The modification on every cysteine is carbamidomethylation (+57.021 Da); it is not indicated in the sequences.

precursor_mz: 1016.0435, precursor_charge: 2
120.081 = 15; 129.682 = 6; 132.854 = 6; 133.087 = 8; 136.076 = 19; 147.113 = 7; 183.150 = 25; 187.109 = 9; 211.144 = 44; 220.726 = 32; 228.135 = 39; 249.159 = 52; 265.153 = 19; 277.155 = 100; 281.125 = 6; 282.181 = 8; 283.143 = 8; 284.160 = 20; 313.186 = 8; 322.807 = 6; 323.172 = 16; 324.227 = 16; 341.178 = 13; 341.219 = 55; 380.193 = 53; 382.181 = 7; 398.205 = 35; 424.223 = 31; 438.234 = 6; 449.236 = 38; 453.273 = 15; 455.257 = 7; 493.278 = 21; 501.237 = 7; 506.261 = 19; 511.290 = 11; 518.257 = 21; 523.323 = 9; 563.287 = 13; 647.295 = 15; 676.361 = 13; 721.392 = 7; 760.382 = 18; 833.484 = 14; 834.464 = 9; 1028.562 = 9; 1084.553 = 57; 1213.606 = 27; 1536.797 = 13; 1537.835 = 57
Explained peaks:
ion	m/z
y1+	147.11
y4+	518.26
y5+	647.30
y6+	760.38
y10+	1084.55
y11+	1213.61
b2+	277.16
b3+	424.22
y4-NH3+	501.24
a2+	249.16
int(APL)	282.18
int(PLL)	324.23
int(PLLE)	453.27
immonium F	120.08
immonium Y	136.08
Candidates, best first:
- IYFAPLLEGPAVIENQEK, 0.50
- IYFAPLLEGPAVLENQEK, 0.50
Neutral mass: 2030.072 Da

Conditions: Enzyme: trypsin. The experiment used Orbitrap Fusion as its mass spectrometer. Where isotope peaks gave a fragment's charge, it was converted to its singly charged m/z.